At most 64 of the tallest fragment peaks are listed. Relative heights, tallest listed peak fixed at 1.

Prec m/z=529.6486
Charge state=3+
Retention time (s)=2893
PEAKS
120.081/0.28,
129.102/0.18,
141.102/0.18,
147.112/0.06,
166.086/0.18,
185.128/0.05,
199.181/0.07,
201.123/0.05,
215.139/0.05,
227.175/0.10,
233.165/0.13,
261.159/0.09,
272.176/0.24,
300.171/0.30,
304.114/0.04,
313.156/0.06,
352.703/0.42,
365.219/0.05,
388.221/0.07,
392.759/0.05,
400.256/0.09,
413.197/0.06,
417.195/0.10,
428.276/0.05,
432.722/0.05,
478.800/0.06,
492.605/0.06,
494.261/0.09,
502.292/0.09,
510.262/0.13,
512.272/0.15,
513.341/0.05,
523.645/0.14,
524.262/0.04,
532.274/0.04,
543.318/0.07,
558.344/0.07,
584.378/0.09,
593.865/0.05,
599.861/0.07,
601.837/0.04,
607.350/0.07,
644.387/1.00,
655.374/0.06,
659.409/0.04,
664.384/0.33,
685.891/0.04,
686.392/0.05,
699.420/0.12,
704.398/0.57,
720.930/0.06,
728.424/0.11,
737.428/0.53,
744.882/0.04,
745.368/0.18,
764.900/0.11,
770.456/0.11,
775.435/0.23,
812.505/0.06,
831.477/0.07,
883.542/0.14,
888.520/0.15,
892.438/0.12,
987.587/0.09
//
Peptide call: IWTAKVIAPLEAFK
Confidence: very high
Mods: none | Theoretical neutral mass: 1585.9232 Da | Stretches of unproven order: A12-F13
Annotation: y12^2 = 644.387, y6 = 704.398, y13^2 = 737.428, y6^2 = 352.703, b2 = 300.171, immonium F = 120.081, a2 = 272.176, y7 = 775.435, y1-H2O = 129.102, y8 = 888.520, p-H2O^3 = 523.645, b8 = 883.542, b6 = 699.420, y13-H2O^2 = 728.424, internal TAKV = 400.256, y4 = 494.261, y9 = 987.587, y5 = 607.350, y10^2 = 558.344, y7^2 = 388.221, b7 = 812.505, y1 = 147.112, y11^2 = 593.865, y6-H2O = 686.392, y3 = 365.219, internal IA = 185.128

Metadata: The technique used to fragment the peptides was HCD. Material: synthetic peptides.